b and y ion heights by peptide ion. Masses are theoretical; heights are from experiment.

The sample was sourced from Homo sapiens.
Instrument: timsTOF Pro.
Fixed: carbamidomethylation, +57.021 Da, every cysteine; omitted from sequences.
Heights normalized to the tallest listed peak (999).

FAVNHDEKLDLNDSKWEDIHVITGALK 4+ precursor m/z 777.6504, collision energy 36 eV
260.197 426 y2
476.303 993 y9²⁺
489.303 490 y5
527.769 675 b9²⁺
569.283 57 b5
602.387 592 y6
684.310 999 b6
701.456 961 y7
755.425 433 y13²⁺
798.941 204 y14²⁺
838.515 579 y8
856.454 490 y15²⁺
863.923 700 b15²⁺
913.476 503 y16²⁺
941.448 395 b8
970.018 248 y17²⁺
1054.532 255 b9
1078.998 846 b18²⁺
1135.540 57 b19²⁺
1195.668 585 y11
1253.604 503 b21²⁺

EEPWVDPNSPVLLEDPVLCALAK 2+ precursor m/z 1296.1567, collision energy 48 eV
542.225 408 b4
641.293 752 b5
675.386 999 y6
756.320 516 b6
871.507 935 y8
967.416 612 b8
986.534 870 y9
1115.577 849 y10
1228.661 548 y11

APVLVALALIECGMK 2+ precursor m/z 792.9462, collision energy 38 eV
268.166 999 b3
335.175 619 y3
381.250 582 b4
480.318 487 b5
495.205 582 y4
551.355 600 b6
624.248 436 y5
664.439 461 b7
735.476 455 b8
737.332 689 y6
848.560 386 b9
850.416 436 y7
921.453 455 y8
1034.537 417 y9
1105.574 417 y10
1204.643 322 y11
1317.727 152 y12
1416.795 291 y13

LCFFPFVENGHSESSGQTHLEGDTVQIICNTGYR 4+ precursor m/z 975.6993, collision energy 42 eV
274.122 647 b2
421.190 590 b3
496.251 663 y4
562.779 475 y9²⁺
568.259 737 b4
610.294 860 y5
718.327 655 b12²⁺
770.325 999 y6
812.380 622 b6
826.364 606 b14²⁺
883.409 991 y7
962.420 426 b17²⁺
988.978 679 y17²⁺
996.493 590 y8
1124.552 270 y9
1202.537 655 b21²⁺
1211.555 663 b10
1223.620 475 y10
1233.072 975 y22²⁺
1339.085 590 b24²⁺
1373.628 941 y25²⁺
1430.649 639 y26²⁺
1452.648 303 b26²⁺
1496.716 434 y13
1509.190 663 b27²⁺
1544.705 450 y28²⁺
1625.759 254 y14

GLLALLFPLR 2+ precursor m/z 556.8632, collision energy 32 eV
355.234 856 b4
385.256 389 y3
532.324 999 y4
645.408 714 y5
758.492 516 y6
829.529 848 y7
942.614 436 y8

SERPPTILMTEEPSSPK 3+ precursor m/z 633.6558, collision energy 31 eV
447.756 999 b8²⁺
515.282 586 y5
628.321 999 b11²⁺
644.325 546 y6
668.336 246 b6
763.892 952 y14²⁺
773.368 826 y7
781.420 127 b7
874.415 326 y8
894.504 193 b8
1118.540 406 y10